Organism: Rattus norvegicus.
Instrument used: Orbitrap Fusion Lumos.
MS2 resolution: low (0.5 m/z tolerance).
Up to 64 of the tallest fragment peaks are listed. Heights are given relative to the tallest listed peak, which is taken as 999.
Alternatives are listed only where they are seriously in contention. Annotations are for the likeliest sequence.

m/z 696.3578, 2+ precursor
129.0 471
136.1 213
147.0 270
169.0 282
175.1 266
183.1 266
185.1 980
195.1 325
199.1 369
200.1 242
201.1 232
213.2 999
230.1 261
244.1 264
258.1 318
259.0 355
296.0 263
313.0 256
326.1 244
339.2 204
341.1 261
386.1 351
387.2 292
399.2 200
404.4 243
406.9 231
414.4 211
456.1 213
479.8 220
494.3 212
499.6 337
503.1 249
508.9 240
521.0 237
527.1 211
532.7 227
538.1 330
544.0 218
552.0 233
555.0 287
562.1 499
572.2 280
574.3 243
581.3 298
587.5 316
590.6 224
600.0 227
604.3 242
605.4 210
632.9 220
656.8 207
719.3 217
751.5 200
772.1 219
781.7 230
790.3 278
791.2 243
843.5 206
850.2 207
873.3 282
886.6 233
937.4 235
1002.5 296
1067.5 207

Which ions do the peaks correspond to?
147.0 y1 | 404.4 y3 | 503.1 y4 | 604.3 y5 | 719.3 y6 | 790.3 y7 | 937.4 y8 | 213.2 b2 | 326.1 b3 | 129.0 y1-H2O | 258.1 y2-H2O | 259.0 y2-NH3 | 195.1 b2-H2O | 185.1 a2 | 574.3 a5

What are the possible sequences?
1) VLIEM[+15.9949]ADTVQEK [secure, 99%]

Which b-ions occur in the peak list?
b2 and b3.